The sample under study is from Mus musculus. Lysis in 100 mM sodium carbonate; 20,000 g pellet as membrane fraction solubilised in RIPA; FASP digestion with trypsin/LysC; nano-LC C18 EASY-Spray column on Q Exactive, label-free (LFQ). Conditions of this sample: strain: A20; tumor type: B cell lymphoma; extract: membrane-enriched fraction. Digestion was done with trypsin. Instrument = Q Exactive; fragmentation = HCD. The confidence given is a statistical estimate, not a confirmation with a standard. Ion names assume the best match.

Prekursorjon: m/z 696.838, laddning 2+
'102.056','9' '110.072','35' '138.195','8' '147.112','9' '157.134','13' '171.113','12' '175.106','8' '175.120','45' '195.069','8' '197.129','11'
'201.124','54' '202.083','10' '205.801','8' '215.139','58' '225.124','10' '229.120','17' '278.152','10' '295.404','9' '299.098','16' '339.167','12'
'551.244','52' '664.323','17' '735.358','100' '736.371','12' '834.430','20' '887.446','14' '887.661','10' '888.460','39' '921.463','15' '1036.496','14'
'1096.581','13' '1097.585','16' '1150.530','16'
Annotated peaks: [(735.358, "y7"), (215.139, "a2"), (201.124, "internal LS"), (551.244, "y5"), (175.120, "y1"), (834.430, "y8"), (664.323, "y6"), (1150.530, "y11"), (921.463, "y9"), (1036.496, "y10"), (171.113, "internal VA"), (339.167, "b3-18"), (225.124, "b2-18"), (102.056, "a1")]
Top hit: ELNDSVALSSSDR
Assignment confidence: firm
Also possible: none found
Modified residues: none; Formula: C55H93N17O25; Share of listed intensity explained: 62%; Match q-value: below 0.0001; Protein: Nuclear pore complex protein Nup155 (Nup155, Q99P88); Organism: Mus musculus